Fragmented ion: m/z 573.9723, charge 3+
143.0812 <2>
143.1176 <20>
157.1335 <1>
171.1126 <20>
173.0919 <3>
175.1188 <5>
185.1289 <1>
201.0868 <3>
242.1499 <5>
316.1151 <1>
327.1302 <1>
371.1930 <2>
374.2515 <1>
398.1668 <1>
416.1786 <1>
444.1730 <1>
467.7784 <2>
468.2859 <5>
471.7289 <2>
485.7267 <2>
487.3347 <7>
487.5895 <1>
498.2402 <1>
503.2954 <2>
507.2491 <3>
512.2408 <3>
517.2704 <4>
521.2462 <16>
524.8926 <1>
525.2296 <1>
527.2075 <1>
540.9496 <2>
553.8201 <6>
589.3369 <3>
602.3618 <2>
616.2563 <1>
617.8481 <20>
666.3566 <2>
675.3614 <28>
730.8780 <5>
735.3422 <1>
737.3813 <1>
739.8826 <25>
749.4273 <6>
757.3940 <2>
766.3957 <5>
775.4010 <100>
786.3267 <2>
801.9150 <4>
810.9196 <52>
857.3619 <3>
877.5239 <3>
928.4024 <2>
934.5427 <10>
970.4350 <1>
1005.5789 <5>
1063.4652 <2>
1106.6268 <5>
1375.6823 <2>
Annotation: {"143.08": "int AA", "143.12": "a2", "157.13": "int LA-CO", "171.11": "b2", "173.09": "int AT", "175.12": "y1", "185.13": "int LA", "201.09": "int AE", "242.15": "b3", "316.12": "int AEN[Deamidated]", "371.19": "b4", "374.25": "y3", "467.78": "y8++", "487.33": "y4", "503.30": "y9++", "517.27": "y15+++", "525.23": "b6-H2O", "540.95": "y16+++", "553.82": "y10++", "589.34": "y11++", "602.36": "y5", "617.85": "y12++", "666.36": "y13-H2O++", "675.36": "y13++", "730.88": "y14-H2O++", "739.88": "y14++", "749.43": "y6", "766.40": "y15-H2O++", "775.40": "y15++", "801.92": "y16-H2O++", "810.92": "y16++", "877.52": "y7", "934.54": "y8", "1005.58": "y9", "1106.63": "y10"}
Putative peptide: VAAEN[Deamidated]GATAGKFDLAKR - 0.99
Mods: deamidation on N5 | Formula: C74H122N22O25 | Monoisotopic mass: 1718.8951 Da | Mass error: -0.0 ppm | Cleavages seen: 15 of 16 | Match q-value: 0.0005

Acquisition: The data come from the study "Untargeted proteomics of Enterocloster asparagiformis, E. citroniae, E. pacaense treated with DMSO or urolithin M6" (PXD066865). Experimental condition: material: cell lysate; treatment: vehicle (DMSO); time: 4 h. Digestion protease: trypsin. Acquired on Orbitrap Fusion.